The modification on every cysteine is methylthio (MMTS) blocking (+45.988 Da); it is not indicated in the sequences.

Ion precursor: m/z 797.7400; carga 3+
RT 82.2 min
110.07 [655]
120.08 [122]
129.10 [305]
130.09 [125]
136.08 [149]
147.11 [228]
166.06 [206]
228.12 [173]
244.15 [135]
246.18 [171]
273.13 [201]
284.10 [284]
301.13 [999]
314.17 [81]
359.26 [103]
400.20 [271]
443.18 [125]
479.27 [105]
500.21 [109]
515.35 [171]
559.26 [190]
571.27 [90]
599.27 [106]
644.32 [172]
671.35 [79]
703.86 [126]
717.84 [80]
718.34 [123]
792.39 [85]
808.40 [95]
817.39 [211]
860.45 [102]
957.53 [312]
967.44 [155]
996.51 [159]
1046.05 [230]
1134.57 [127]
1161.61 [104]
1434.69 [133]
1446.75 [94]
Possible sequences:
  YHVTGLHHGDIGFPTEDGVIVK (prob. 0.99)
Modified residues: none
Elemental formula: C109H163N29O32
Precursor mass error: -1.6 ppm
Share of listed intensity explained: 73%
Annotated peaks: 147.11 [y_1]; 246.18 [y_2]; 359.26 [y_3]; 957.53 [y_9]; 479.27 [y_9(2+)]; 1161.61 [y_11]; 1446.75 [y_14]; 996.51 [y_19(2+)]; 1046.05 [y_20(2+)]; 301.13 [b_2]; 400.20 [b_3]; 671.35 [b_6]; 808.40 [b_7]; 559.26 [b_10(2+)]; 644.32 [b_12(2+)]; 1434.69 [b_13]; 717.84 [b_13(2+)]; 967.44 [b_18(2+)]; 129.10 [y_1-18]; 130.09 [y_1-17]; 273.13 [a_2]; 443.18 [internal PTED]; 599.27 [internal PTEDGV]; 110.07 [immonium H]; 120.08 [immonium F]; 136.08 [immonium Y]

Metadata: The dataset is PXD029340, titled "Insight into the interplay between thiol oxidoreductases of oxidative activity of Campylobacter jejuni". The sample was sourced from Campylobacter jejuni subsp. jejuni 81116. Recorded for this sample: strain: 81116; genome: CP000814; material: cells; extract: periplasmic proteins (osmotic shock, TCA precipitation); medium: BHI with 5% fetal bovine serum; time: 16-18 h; setting: microaerobic, 37 °C. Digestion protease: trypsin. For these measurements the instrument was Q Exactive.